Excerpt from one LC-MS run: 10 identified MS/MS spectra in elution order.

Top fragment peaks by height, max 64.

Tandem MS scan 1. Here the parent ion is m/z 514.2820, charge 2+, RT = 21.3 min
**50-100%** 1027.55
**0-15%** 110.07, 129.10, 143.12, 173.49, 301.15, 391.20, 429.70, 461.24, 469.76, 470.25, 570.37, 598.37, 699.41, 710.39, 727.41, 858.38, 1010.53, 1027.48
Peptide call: KLREAEPNA
Confidence in the match: probable, 90%
Modified residues: none | Bond coverage: 3 of 8 | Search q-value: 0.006 | From protein: [F-actin]-monooxygenase MICAL3 (MICAL3, Q7RTP6) | Protein positions: 1475-1483
Assigned peaks: 301.15 [y3]; 598.37 [b5]; 727.41 [b6]; 469.76 [b8^2+]; 710.39 [b6-17]; 461.24 [b8-17^2+]; 570.37 [a5]; 699.41 [a6]; 1027.55 [p]

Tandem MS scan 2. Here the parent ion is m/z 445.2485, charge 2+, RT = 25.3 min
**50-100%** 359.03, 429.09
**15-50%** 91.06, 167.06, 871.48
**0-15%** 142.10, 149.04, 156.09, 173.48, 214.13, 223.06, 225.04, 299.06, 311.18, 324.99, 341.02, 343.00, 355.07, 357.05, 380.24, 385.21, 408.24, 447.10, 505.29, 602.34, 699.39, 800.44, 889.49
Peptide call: RGPPPPPTA
Confidence in the match: probable, 90%
Modified residues: none | Bond coverage: 7 of 8 | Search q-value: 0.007
Assigned peaks: 385.21 [y4]; 214.13 [b2]; 311.18 [b3]; 408.24 [b4]; 505.29 [b5]; 602.34 [b6]; 699.39 [b7]; 800.44 [b8]; 380.24 [a4]; 889.49 [p]

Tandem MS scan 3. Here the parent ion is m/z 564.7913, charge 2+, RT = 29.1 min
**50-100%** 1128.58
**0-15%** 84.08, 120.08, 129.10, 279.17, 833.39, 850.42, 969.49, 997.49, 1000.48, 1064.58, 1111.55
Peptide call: KM(ox)SKSTGNFL
Confidence in the match: probable, 90%
Modified residues: oxidation on M2 | Bond coverage: 3 of 9 | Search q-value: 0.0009 | From protein: Leucine--tRNA ligase, cytoplasmic (LARS1, Q9P2J5) | Protein positions: 716-725
Assigned peaks: 279.17 [y2]; 1000.48 [y9]; 850.42 [b8]; 997.49 [b9]; 833.39 [b8-17]; 84.08 [K-17 immonium]; 120.08 [F immonium]

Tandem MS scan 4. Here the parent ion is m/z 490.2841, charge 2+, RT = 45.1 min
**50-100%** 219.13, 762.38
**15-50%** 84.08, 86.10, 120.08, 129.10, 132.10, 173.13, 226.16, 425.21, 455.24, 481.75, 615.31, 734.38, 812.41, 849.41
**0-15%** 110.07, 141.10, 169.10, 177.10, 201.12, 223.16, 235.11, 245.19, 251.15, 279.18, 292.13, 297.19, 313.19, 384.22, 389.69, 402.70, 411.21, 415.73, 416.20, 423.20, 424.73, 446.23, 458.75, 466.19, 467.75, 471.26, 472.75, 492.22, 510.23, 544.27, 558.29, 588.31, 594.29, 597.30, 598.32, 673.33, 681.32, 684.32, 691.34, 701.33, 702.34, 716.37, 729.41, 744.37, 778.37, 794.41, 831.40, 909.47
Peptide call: HLGDSPKIL
Confidence in the match: secure, 98%
Modified residues: none | Bond coverage: 5 of 8 | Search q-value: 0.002 | From protein: NADH-ubiquinone oxidoreductase 75 kDa subunit, mitochondrial (NDUFS1, P28331) | Protein positions: 444-452
Assigned peaks: 132.10 [y1]; 245.19 [y2]; 729.41 [y7]; 251.15 [b2]; 423.20 [b4]; 510.23 [b5]; 424.73 [b8^2+]; 492.22 [b5-18]; 415.73 [b8-18^2+]; 223.16 [a2]; 84.08 [K-17 immonium]; 86.10 [L/I immonium]; 110.07 [H immonium]

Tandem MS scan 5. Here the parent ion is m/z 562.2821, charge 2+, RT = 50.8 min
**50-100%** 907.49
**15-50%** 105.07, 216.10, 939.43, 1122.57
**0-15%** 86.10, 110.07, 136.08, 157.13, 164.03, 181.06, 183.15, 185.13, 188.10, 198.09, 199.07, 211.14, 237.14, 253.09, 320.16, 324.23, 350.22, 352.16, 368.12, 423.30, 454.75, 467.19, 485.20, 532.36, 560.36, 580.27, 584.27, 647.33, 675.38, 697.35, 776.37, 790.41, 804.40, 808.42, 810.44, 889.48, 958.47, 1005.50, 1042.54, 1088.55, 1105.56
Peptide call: ALYEGRNPGF
Confidence in the match: probable, 90%
Modified residues: none | Bond coverage: 5 of 9 | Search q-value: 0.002 | From protein: 1-phosphatidylinositol 4,5-bisphosphate phosphodiesterase gamma-1 (PLCG1, P19174) | Protein positions: 773-782
Assigned peaks: 320.16 [y3]; 647.33 [y6]; 776.37 [y7]; 939.43 [y8]; 185.13 [b2]; 804.40 [b7]; 958.47 [b9]; 157.13 [a2]; 86.10 [L/I immonium]; 136.08 [Y immonium]
Likely also present: SQPLLVHDDV/2 at m/z 561.79, with 216.10 [b2]; 485.20 [y4]; 584.27 [y5]; 697.35 [y6]; 810.44 [y7]; 907.49 [y8]; 1005.50 [b9]

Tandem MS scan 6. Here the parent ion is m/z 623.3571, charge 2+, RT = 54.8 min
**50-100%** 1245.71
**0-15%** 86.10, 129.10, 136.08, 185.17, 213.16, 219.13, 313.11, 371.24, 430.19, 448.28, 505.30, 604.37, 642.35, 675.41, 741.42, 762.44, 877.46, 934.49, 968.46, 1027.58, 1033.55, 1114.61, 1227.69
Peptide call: VLVGDSAVGKTSL
Confidence in the match: secure, 99%
Modified residues: none | Bond coverage: 10 of 12 | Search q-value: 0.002 | From protein: Rho-related GTP-binding protein RhoH (RHOH, Q15669) | Protein positions: 8-20
Assigned peaks: 219.13 [y2]; 448.28 [y4]; 505.30 [y5]; 604.37 [y6]; 675.41 [y7]; 762.44 [y8]; 877.46 [y9]; 934.49 [y10]; 1033.55 [y11]; 213.16 [b2]; 642.35 [b7]; 741.42 [b8]; 1027.58 [b11]; 1114.61 [b12]; 185.17 [a2]; 1245.71 [p]; 86.10 [L/I immonium]

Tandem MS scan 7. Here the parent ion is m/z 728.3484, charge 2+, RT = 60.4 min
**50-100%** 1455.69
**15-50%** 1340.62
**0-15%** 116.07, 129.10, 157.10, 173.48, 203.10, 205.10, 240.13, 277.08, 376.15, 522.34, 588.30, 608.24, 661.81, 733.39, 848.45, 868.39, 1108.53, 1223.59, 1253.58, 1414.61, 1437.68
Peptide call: TMM(ox)EVFLQEKSP
Confidence in the match: probable, 85%
Modified residues: oxidation on M3 | Bond coverage: 5 of 11 | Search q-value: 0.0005 | From protein: Ubiquitin-associated protein 2-like (UBAP2L, Q14157) | Protein positions: 429-440
Assigned peaks: 116.07 [y1]; 203.10 [y2]; 588.30 [y5]; 848.45 [y7]; 1223.59 [y10]; 608.24 [b5]; 868.39 [b7]; 1253.58 [b10]; 1340.62 [b11]; 661.81 [b11-18^2+]; 205.10 [a2]; 1455.69 [p]; 376.15 [int(M(ox)EV)]

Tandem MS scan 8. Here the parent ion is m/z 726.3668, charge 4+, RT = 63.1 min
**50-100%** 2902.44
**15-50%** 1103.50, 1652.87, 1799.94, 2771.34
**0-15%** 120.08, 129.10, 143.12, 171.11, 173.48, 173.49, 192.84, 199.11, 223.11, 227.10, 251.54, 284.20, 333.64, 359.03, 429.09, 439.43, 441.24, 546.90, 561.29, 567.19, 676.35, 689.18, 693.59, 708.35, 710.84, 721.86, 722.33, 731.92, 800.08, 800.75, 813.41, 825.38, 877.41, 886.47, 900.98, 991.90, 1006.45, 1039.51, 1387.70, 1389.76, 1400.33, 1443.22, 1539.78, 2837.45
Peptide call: GLLEPKKEKEEEELFPESERPEM(ox)L
Confidence in the match: probable, 90%
Modified residues: oxidation on M23 | Bond coverage: 9 of 23 | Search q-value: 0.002 | From protein: Poly(U)-binding-splicing factor PUF60 (PUF60, Q9UHX1) | Protein positions: 411-434
Assigned peaks: 877.41 [y7]; 1006.45 [y8]; 1103.50 [y9]; 171.11 [b2]; 284.20 [b3]; 1539.78 [b13]; 1652.87 [b14]; 1799.94 [b15]; 800.08 [b20^3+]; 2771.34 [b23]; 813.41 [y7-64]; 1039.51 [y9-64]; 143.12 [a2]; 721.86 [p-18^4+]; 2902.44 [p]; 199.11 [int(EP-28)]; 227.10 [int(EP)]; 120.08 [F immonium]

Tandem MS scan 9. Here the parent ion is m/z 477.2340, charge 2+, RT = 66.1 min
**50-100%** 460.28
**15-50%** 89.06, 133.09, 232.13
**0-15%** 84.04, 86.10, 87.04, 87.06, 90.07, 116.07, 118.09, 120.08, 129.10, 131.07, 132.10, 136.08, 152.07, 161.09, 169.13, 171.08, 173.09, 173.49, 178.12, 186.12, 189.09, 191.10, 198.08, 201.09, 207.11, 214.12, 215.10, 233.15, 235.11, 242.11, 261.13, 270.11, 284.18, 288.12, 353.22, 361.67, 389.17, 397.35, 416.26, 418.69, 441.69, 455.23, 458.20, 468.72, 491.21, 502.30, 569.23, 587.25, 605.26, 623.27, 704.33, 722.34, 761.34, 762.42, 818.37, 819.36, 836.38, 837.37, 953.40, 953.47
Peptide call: TSAESFVNV
Confidence in the match: secure, 99%
Modified residues: none | Bond coverage: 5 of 8 | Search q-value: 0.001 | From protein: Ras-related protein Rab-35 (RAB35, Q15286) | Protein positions: 91-99
Assigned peaks: 118.09 [y1]; 232.13 [y2]; 189.09 [b2]; 389.17 [b4]; 623.27 [b6]; 722.34 [b7]; 836.38 [b8]; 214.12 [y2-18]; 215.10 [y2-17]; 171.08 [b2-18]; 242.11 [b3-18]; 605.26 [b6-18]; 704.33 [b7-18]; 818.37 [b8-18]; 819.36 [b8-17]; 161.09 [a2]; 468.72 [p-17^2+]; 270.11 [int(SAE-18)]; 288.12 [int(SAE)]; 84.04 [E-18 immonium]; 87.06 [N immonium]; 120.08 [F immonium]

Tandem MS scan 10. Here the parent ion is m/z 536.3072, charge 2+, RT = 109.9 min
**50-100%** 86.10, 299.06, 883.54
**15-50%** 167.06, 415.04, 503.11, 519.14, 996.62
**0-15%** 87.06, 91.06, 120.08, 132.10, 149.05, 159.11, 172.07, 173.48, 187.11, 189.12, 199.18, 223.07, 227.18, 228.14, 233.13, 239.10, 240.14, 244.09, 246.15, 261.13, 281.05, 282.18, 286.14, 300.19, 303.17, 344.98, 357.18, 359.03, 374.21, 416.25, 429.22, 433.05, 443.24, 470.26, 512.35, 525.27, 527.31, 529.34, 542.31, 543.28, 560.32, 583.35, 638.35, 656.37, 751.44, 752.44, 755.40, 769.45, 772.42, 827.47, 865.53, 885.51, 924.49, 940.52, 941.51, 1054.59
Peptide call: SVINELIGNL
Confidence in the match: secure, 99%
Modified residues: none | Bond coverage: 7 of 9 | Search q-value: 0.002 | From protein: Derlin-1 (DERL1, Q9BUN8) | Protein positions: 169-178
Assigned peaks: 132.10 [y1]; 246.15 [y2]; 303.17 [y3]; 416.25 [y4]; 529.34 [y5]; 772.42 [y7]; 885.51 [y8]; 187.11 [b2]; 300.19 [b3]; 543.28 [b5]; 656.37 [b6]; 769.45 [b7]; 940.52 [b9]; 228.14 [y2-18]; 286.14 [y3-17]; 755.40 [y7-17]; 282.18 [b3-18]; 525.27 [b5-18]; 638.35 [b6-18]; 751.44 [b7-18]; 159.11 [a2]; 527.31 [p-18^2+]; 357.18 [int(INE)]; 470.26 [int(INEL)]; 86.10 [L/I immonium]; 87.06 [N immonium]

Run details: The sample derives from Homo sapiens. Experimental condition: run type: fraction series; strain: SK-N-MC expressing HLA-A*02:01; material: cells; health: Ewing sarcoma; treatment: untreated; extract: HLA class I peptides (bb7.2 immunoprecipitation); fraction: 8. Protease treatment was omitted before the peptides were measured. Spectra were acquired on Orbitrap Fusion.